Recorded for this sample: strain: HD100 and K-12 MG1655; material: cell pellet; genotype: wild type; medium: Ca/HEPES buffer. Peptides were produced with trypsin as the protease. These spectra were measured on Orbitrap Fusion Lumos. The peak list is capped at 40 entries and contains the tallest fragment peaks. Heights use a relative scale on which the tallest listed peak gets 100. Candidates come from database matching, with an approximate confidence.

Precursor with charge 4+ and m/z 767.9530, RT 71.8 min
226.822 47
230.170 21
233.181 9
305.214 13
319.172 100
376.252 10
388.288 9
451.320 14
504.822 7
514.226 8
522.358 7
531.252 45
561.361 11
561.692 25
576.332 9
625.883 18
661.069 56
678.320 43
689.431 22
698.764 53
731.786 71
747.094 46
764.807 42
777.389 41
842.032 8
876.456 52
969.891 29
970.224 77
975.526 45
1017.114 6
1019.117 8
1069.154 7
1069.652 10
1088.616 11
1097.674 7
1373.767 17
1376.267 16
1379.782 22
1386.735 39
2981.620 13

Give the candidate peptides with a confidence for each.
[TMTpro]-AAEK[TMTpro]IEK[TMTpro]PSNIVVVFPDSGR
Confidence: 0.99

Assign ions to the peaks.
305.214 (cleaved tag) | 319.172 (y3) | 376.252 (b1) | 504.822 (b4++) | 514.226 (y5-NH3) | 531.252 (y5) | 561.361 (b5++) | 561.692 (b7+++) | 576.332 (b3) | 625.883 (b6++) | 661.069 (b10+++) | 678.320 (y6) | 698.764 (b11+++) | 731.786 (b12+++) | 764.807 (b13+++) | 777.389 (y7) | 842.032 (b7++) | 876.456 (y8) | 975.526 (y9) | 1088.616 (y10) | 1386.735 (y13)

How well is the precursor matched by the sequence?
Theoretical m/z 767.9536; mass error -0.7 ppm.